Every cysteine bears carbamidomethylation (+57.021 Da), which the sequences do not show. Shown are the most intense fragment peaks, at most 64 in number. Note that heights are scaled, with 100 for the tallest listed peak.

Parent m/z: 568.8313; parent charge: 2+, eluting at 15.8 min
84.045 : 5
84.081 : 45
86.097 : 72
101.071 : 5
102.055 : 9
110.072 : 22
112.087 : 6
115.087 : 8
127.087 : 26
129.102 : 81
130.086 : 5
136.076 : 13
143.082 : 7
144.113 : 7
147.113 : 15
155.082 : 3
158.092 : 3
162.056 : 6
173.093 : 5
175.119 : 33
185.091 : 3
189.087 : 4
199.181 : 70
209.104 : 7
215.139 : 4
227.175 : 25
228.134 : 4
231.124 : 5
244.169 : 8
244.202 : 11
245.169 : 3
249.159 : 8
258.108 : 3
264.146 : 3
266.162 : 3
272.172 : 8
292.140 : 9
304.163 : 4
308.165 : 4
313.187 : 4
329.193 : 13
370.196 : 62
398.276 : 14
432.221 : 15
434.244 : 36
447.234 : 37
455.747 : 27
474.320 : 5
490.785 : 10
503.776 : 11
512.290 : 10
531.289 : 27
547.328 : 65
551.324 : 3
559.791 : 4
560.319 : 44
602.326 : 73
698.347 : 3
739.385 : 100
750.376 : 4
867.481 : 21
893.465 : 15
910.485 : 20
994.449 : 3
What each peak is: 175.12 y1 | 304.16 y2 | 432.22 y3 | 531.29 y4 | 602.33 y5 | 739.39 y6 | 370.20 y6++ | 910.49 y7 | 455.75 y7++ | 512.29 y8++ | 227.18 b2 | 398.28 b3 | 158.09 y1-NH3 | 893.47 y7-NH3 | 447.23 y7-NH3++ | 503.78 y8-NH3++ | 199.18 a2 | 560.32 precursor-NH3++ | 209.10 int(HA) | 228.13 int(VQ) | 258.11 int(QE) | 84.05 imm(E-H2O) | 86.10 imm(L/I) | 101.07 imm(Q) | 102.06 imm(E) | 110.07 imm(H) | 112.09 imm(R-NH3)
Peptide call: LIK[+43.0058]HAVQER
ID confidence: fairly confident
Other contenders: none found
Mods: carbamylation on K3
Formula: C49H85N17O14
Monoisotopic mass: 1135.6462 Da
Matched intensity: 61%
Species: Homo sapiens

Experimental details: The sample was sourced from Homo sapiens. RNA pull-down with streptavidin magnetic beads; eluted proteins were run on SDS-PAGE and Coomassie stained, then in-gel digested with trypsin and desalted on C18; analysed by nanoLC-MS/MS (60 min gradient, C18) on a Q Exactive HF-X with DDA in positive mode. Proteolysis was carried out with trypsin. MS/MS fragmentation: HCD.